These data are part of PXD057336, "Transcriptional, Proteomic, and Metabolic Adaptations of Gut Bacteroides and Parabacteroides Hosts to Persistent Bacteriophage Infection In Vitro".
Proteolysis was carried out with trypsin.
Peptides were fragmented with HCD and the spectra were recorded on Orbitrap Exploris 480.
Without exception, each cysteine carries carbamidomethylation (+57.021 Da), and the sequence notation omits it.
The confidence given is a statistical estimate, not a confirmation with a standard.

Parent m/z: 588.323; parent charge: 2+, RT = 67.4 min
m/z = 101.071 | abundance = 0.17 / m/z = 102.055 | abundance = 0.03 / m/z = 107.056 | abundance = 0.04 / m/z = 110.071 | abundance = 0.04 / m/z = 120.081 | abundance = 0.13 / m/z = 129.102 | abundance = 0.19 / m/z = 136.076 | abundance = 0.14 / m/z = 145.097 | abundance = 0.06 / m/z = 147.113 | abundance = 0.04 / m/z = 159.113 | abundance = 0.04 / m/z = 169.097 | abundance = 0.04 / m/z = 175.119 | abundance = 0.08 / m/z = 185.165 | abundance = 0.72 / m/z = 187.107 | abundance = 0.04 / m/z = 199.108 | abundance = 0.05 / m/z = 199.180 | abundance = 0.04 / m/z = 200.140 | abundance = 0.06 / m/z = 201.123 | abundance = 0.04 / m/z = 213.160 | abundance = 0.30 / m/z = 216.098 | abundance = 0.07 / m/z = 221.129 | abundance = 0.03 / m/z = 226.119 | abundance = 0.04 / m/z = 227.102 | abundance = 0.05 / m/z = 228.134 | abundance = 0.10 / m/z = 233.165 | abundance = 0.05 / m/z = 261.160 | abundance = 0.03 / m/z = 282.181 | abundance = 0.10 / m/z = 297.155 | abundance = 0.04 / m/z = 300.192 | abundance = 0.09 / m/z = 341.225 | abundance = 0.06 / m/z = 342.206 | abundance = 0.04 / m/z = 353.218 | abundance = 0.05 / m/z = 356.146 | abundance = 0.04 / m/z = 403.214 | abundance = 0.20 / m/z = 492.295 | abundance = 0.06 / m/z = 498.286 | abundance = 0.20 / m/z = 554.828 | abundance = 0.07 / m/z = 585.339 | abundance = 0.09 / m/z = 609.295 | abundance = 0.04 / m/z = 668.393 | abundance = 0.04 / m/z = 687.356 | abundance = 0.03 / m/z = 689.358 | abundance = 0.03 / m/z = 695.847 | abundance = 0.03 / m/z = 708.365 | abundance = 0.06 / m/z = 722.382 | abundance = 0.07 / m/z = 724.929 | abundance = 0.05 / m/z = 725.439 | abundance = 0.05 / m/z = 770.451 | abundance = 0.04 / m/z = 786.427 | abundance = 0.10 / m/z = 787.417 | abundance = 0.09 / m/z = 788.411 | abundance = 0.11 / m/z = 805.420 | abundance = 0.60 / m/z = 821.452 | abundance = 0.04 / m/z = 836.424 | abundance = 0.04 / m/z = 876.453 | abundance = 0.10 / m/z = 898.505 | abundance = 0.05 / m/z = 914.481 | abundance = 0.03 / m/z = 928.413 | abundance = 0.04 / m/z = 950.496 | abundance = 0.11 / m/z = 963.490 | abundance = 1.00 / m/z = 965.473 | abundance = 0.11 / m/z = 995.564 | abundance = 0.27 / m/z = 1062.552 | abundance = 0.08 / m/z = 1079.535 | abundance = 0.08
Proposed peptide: IVSAPSEGLFR
Estimated probability: 99%
Other contenders: none
Elemental formula: C53H86N14O16
Theoretical neutral mass: 1174.6346 Da
Share of listed intensity explained: 56%
Measured neutral mass: 1174.631 Da
Labelled peaks: 175.119 is y_1 | 492.295 is y_4 | 708.365 is y_6 | 805.420 is y_7 | 403.214 is y_7++ | 876.453 is y_8 | 963.490 is y_9 | 1062.552 is y_10 | 213.160 is b_2 | 300.192 is b_3 | 787.417 is y_7-H2O | 282.181 is b_3-H2O | 353.218 is b_4-H2O | 185.165 is a_2 | 159.113 is internal-VS-CO | 169.097 is internal-AP | 187.107 is internal-VS | 233.165 is internal-LF-CO | 261.160 is internal-LF | 102.055 is immonium E | 120.081 is immonium F